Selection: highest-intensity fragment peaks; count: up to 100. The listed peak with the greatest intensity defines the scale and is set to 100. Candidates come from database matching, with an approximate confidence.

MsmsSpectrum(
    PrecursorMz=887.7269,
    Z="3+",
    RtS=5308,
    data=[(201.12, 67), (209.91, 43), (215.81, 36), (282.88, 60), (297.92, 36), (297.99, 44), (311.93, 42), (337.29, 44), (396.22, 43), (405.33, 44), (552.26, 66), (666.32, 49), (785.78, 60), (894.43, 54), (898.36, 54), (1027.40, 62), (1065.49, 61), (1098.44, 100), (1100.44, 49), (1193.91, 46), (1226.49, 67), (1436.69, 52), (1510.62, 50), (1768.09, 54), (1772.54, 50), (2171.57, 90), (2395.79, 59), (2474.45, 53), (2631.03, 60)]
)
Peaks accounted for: 552.26 (y4); 898.36 (y7); 1027.40 (y8); 1098.44 (y9); 1226.49 (y10); 666.32 (b6); 894.43 (b8); 1065.49 (b10)
Sequence: AENTHILDGNAADLQAEC[Carbamidomethyl]DAFEEK
Est. probability: 0.90
Also possible: none
Monoisotopic mass: 2660.1660 Da
Error: -2.7 ppm
Cleavages seen: 8 of 23
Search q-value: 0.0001
Protein's organism: Sparus aurata
Residues whose order the peaks leave open: A1-I6, L7-D8, G9-N10, A11-L14, C18-A20, F21-K24

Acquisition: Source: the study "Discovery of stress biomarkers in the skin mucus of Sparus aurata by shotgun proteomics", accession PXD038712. The sample is from Sparus aurata. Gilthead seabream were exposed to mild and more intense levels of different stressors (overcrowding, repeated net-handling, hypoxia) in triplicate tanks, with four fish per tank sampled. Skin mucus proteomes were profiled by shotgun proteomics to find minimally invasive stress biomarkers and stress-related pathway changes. Sample details: material: skin mucus; treatment: hypoxia. Proteins were subjected to digestion with trypsin. Run on Q Exactive.